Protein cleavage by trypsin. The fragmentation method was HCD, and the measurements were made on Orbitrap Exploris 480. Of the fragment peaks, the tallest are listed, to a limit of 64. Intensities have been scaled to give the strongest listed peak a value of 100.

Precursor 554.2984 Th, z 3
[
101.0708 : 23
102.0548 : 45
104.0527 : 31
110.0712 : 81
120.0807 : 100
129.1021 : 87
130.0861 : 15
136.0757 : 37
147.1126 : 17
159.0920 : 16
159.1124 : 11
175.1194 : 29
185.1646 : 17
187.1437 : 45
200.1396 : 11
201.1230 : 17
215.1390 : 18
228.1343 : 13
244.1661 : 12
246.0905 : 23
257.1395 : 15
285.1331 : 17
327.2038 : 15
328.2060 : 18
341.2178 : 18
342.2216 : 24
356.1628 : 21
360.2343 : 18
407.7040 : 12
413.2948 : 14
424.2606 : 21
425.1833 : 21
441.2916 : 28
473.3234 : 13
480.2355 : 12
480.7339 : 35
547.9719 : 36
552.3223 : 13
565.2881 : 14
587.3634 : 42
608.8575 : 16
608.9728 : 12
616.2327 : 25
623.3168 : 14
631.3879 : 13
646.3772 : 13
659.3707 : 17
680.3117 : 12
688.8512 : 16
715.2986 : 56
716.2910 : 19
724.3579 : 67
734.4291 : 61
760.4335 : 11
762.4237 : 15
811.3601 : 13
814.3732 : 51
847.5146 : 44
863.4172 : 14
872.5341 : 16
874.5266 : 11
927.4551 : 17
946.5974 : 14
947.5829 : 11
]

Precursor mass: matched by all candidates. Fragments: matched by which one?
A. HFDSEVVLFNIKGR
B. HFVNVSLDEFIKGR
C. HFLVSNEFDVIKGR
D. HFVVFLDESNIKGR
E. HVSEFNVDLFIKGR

A, sequence HFDSEVVLFNIKGR.

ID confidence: 0.99
Fragment matches: imm F (120.0807) | imm H (110.0712) | y6 (734.4291) | b6 (715.2986) | b7 (814.3732) | imm E (102.0548) | y7 (847.5146) | y5 (587.3634) | y1 (175.1194) | b5 (616.2327) | y3-H2O (342.2216) | y7++ (424.2606) | y3 (360.2343) | b2 (285.1331) | b8 (927.4551) | a2 (257.1395) | y13++ (762.4237) | y8 (946.5974) | y4 (473.3234)